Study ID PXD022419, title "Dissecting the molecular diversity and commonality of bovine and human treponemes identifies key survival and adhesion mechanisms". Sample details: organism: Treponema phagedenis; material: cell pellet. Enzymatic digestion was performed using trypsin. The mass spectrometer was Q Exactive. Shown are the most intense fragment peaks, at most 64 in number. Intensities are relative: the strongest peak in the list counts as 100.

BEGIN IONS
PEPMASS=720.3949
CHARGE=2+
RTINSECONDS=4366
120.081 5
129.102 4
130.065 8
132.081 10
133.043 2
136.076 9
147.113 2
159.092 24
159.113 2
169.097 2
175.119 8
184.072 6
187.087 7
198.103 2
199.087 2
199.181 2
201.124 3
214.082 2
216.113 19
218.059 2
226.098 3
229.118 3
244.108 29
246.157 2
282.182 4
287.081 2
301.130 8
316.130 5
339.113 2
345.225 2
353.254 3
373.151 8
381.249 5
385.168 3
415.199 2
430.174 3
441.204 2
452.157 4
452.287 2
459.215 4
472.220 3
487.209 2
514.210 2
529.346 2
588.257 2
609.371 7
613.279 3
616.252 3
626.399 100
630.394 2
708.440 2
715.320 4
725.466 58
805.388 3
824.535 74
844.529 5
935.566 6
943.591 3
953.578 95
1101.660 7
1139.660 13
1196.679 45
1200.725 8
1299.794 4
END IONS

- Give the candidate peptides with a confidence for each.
  GWGWEVVPALVAR, 0.99

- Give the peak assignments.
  {"imm(W)": 159.09, "int. PA": 169.10, "y1": 175.12, "int. EV-28": 201.12, "a2": 216.11, "b2-18": 226.10, "int. EV": 229.12, "b2": 244.11, "y2": 246.16, "int. PAL": 282.18, "b3": 301.13, "int. WE": 316.13, "y3": 345.23, "int. GWE": 373.15, "int. VPAL": 381.25, "int. WEV": 415.20, "int. PALVA": 452.29, "a4": 459.22, "int. GWEV": 472.22, "b4": 487.21, "y5": 529.35, "a5": 588.26, "y6-17": 609.37, "b5": 616.25, "y6": 626.40, "y7-17": 708.44, "b6": 715.32, "y7": 725.47, "y8": 824.54, "y9-18": 935.57, "y9": 953.58, "y10": 1139.66, "y11": 1196.68}
Probable second peptide in the scan: GC[Carbamidomethyl]SVEDIVVVSAVTLVQAGKK, charge 3, m/z 720.40; its peaks: y1 147.11, b2 218.06, y6 630.39, y8 844.53, y9 943.59, y11 1101.66, y12 1200.73, y13 1299.79